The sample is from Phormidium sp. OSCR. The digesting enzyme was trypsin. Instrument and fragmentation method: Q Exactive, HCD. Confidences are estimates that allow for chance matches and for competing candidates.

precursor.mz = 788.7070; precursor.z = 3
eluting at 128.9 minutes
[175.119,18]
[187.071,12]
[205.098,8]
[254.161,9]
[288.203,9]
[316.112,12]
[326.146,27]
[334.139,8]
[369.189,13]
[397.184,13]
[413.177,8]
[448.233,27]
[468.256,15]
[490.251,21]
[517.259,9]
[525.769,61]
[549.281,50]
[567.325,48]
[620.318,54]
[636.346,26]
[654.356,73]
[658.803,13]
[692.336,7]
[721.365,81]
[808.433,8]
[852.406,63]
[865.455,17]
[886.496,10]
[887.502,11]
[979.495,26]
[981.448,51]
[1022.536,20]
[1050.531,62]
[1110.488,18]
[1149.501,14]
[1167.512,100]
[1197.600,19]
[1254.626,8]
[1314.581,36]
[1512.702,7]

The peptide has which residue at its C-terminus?
That is arginine (R).

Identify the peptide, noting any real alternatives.
RPDVVSPGGNAFGEEMTATC(cam)LR - 0.99

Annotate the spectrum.
175.12 [y1+], 288.20 [y2+], 448.23 [y3+], 549.28 [y4+], 620.32 [y5+], 721.37 [y6+], 852.41 [y7+], 981.45 [y8+], 1110.49 [y9+], 1167.51 [y10+], 1314.58 [y11+], 254.16 [b2+], 369.19 [b3+], 468.26 [b4+], 567.33 [b5+], 654.36 [b6+], 808.43 [b8+], 865.46 [b9+], 979.50 [b10+], 490.25 [b10++], 1050.53 [b11+], 525.77 [b11++], 1197.60 [b12+], 1254.63 [b13+], 692.34 [b14++], 1512.70 [b15+], 1149.50 [y10-H2O+], 636.35 [b6-H2O+], 517.26 [b11-NH3++], 1022.54 [a11+], 187.07 [internal-GE], 205.10 [internal-FG], 316.11 [internal-GEE], 326.15 [internal-PGGN], 334.14 [internal-FGE], 397.18 [internal-PGGNA]

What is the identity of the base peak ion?
The signal at m/z 1167.512 corresponds to y10+, namely the last 10 residues (GEEMTATCLR), charge 1+.